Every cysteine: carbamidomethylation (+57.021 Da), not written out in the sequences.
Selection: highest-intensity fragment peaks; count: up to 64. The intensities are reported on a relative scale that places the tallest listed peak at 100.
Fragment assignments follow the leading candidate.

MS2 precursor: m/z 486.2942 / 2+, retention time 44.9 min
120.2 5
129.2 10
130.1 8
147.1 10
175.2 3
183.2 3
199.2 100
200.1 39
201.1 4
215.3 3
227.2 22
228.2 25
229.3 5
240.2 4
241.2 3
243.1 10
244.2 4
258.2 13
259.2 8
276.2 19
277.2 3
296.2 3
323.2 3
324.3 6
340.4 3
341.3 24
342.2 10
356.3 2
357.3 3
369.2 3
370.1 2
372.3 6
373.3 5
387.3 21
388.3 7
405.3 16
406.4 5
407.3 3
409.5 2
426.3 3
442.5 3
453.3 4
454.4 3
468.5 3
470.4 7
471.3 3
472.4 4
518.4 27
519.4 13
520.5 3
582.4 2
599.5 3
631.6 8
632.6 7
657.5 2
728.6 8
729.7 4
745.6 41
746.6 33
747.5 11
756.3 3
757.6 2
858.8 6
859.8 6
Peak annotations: [(147.1, "y1"), (276.2, "y2"), (405.3, "y3"), (518.4, "y4"), (631.6, "y5"), (745.6, "y6"), (227.2, "b2"), (341.3, "b3"), (129.2, "y1-18"), (258.2, "y2-18"), (387.3, "y3-18"), (323.2, "b3-18"), (324.3, "b3-17"), (199.2, "a2"), (406.4, "y3 iso1")]
Best hit: LINLLEEK - 99%
Chemical formula: C44H78N10O14; Bonds covered: 6 of 7; Species: Sus scrofa; Measured neutral mass: 970.574 Da; Order not shown by the fragments: none

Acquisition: The biological material was derived from Sus scrofa domesticus. Sample details: strain: Yorkshire; material: seminal plasma extracellular vesicles; extract: ultracentrifugation-isolated vesicles, urea lysis, FASP trypsin digest. Protease: trypsin. Spectra were acquired by HCD fragmentation; the instrument was Orbitrap Fusion. The fragment scans are low resolution (about ±0.5 m/z).